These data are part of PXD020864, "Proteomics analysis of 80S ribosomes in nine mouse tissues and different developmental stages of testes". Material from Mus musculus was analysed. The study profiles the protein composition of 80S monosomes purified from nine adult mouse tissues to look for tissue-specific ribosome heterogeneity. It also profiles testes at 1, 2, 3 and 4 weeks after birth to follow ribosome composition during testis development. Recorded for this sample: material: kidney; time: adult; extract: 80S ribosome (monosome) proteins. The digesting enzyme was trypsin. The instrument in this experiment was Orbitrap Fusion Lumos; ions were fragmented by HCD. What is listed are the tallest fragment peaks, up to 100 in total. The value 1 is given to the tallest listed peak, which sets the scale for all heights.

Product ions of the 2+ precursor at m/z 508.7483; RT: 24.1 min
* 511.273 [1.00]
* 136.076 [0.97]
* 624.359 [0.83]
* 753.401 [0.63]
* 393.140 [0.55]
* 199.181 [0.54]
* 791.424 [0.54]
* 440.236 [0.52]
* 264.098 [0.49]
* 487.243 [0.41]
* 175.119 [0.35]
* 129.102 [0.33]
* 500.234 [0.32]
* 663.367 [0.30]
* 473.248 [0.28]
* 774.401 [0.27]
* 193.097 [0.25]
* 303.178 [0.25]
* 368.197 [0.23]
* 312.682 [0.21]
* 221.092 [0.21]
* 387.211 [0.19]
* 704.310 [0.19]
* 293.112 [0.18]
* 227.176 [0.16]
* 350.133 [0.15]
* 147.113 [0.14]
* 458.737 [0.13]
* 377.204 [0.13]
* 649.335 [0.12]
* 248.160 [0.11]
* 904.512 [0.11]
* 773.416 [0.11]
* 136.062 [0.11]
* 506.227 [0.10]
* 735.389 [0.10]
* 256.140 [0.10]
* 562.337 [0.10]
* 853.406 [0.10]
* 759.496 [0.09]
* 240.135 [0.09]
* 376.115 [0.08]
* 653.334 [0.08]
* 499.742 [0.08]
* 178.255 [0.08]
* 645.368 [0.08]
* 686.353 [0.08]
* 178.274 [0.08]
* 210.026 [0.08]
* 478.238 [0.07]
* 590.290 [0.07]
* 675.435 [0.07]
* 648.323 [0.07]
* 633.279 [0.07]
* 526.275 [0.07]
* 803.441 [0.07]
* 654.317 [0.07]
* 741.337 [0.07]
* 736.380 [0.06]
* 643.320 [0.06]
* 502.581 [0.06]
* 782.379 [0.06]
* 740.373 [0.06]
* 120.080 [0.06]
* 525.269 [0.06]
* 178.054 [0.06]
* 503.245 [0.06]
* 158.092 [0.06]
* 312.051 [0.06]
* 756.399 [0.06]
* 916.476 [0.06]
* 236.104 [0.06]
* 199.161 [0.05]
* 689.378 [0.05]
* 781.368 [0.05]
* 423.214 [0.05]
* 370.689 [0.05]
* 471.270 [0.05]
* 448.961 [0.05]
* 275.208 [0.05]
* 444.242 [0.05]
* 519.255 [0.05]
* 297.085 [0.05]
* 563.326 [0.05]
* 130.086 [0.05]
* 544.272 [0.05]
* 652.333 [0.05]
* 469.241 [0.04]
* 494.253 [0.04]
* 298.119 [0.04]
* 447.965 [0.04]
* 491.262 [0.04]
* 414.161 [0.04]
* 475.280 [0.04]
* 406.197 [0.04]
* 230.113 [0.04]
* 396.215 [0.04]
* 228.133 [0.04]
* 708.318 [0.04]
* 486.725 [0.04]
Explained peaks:
136.076,imm(Y)
158.092,y(1)-17
175.119,y(1)
236.104,a(2)
256.140,y(4)(2+)
264.098,b(2)
293.112,internal-YE
303.178,y(2)
312.682,y(5)(2+)
368.197,y(6)-18(2+)
377.204,y(6)(2+)
393.140,b(3)
406.197,internal-YEL
423.214,y(3)-17
440.236,y(3)
458.737,y(7)(2+)
494.253,y(4)-17
499.742,precursor-18(2+)
500.234,precursor-17(2+)
506.227,b(4)
511.273,y(4)
624.359,y(5)
735.389,y(6)-18
736.380,y(6)-17
753.401,y(6)
Candidates:
  (+43.01)-GYELAHQR 0.85
PTMs: carbamylation on the N-terminus
Molecular formula: C43H65N15O14
Theoretical neutral mass: 1015.4835 Da
Mass error: -1.5 ppm